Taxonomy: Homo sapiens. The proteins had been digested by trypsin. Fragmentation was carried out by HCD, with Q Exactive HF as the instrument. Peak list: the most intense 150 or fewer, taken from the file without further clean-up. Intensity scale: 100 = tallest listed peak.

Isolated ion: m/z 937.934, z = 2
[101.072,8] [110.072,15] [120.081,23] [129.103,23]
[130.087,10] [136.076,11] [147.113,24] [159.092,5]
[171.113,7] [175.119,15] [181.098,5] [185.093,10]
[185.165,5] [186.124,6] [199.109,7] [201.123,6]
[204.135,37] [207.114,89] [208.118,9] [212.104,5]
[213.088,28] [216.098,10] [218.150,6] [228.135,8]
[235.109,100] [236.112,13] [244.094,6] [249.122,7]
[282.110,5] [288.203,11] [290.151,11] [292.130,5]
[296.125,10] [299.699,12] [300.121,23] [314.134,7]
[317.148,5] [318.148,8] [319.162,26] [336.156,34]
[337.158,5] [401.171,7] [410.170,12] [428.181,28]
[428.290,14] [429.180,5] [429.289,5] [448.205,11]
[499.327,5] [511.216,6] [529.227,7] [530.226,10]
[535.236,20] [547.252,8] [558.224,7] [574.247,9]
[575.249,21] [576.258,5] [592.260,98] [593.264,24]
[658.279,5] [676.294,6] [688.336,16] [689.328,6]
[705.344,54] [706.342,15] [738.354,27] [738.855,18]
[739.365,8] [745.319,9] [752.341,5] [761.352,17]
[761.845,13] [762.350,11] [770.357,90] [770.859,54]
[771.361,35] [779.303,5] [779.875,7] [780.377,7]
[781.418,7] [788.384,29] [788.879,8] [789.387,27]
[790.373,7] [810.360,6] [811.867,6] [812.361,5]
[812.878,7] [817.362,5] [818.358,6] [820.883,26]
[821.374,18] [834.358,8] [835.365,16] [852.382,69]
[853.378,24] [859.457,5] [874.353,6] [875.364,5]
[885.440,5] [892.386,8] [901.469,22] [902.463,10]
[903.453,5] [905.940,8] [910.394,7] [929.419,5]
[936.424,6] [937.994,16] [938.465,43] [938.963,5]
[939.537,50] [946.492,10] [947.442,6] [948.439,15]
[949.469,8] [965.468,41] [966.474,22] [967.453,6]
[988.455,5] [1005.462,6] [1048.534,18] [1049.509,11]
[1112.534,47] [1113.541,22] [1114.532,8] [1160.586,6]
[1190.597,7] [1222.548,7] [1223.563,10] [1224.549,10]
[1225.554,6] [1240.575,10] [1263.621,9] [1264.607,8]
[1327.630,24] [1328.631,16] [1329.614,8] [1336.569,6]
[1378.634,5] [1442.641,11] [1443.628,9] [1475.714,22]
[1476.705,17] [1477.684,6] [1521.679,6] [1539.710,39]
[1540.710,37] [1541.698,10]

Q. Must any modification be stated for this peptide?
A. Yes: oxidation on M10.

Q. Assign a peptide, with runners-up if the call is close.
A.
1) SFTPDSQFIM(ox)IGSEDGK 99%

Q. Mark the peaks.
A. y1 at 147.113, y2 at 204.135, y3 at 319.162, y4 at 448.205, y5 at 535.236, y6 at 592.260, y7 at 705.344, y8 at 852.382, y9 at 965.468, y10 at 1112.534, y11 at 1240.575, y12 at 1327.630, y13 at 1442.641, y14 at 1539.710, y14++ at 770.357, y15++ at 820.883, b2 at 235.109, b3 at 336.156, b8 at 910.394, y1-H2O at 129.103, y1-NH3 at 130.087, y2-H2O at 186.124, y6-H2O at 574.247, y8-CH4SO at 788.384, y8-H2O at 834.358, y8-NH3 at 835.365, y9-CH4SO at 901.469, y9-H2O at 947.442, y9-NH3 at 948.439, y10-CH4SO at 1048.534, y11-NH3 at 1223.563, y12-CH4SO at 1263.621, y14-CH4SO at 1475.714, y14-H2O at 1521.679, y14-CH4SO++ at 738.354, y14-H2O++ at 761.352, y15-CH4SO++ at 788.879, y15-H2O++ at 811.867, b3-H2O at 318.148, b5-H2O at 530.226, b7-H2O at 745.319, b8-H2O at 892.386, b9-H2O at 1005.462, a2 at 207.114, parent-NH3++ at 929.419, internal-IG at 171.113, internal-TP-H2O at 181.098, internal-PD-CO at 185.093, internal-TP at 199.109, internal-PD at 213.088, internal-SQ at 216.098, internal-FT at 249.122, internal-PDS-H2O at 282.110, internal-TPD-H2O at 296.125, internal-PDS at 300.121, internal-TPD at 314.134, internal-TPDS at 401.171, internal-PDSQ at 428.181, internal-PDSQF at 575.249, internal-PDSQFI at 688.336, Q immonium at 101.072, F immonium at 120.081, a2 isotope at 208.118, b2 isotope at 236.112, b3 isotope at 337.158, internal-PDSQF isotope at 576.258, y6 isotope at 593.264, y7 isotope at 706.342, y14-CH4SO++ isotope at 738.855, y14++ isotope at 770.859, y14++ 2nd isotope at 771.361, y8-CH4SO isotope at 789.387, y8 isotope at 853.378, y9 isotope at 966.474, y10 isotope at 1113.541, y12 isotope at 1328.631, y14-CH4SO isotope at 1476.705, y14 isotope at 1540.710

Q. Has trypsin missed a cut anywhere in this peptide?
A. None.

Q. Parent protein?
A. WD repeat-containing protein 82 (WDR82, Q6UXN9), residues 246 to 262.

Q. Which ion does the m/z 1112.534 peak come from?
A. At m/z 1112.534 the ion is y10, which denotes the last 10 residues (FIMIGSEDGK), charge 1+.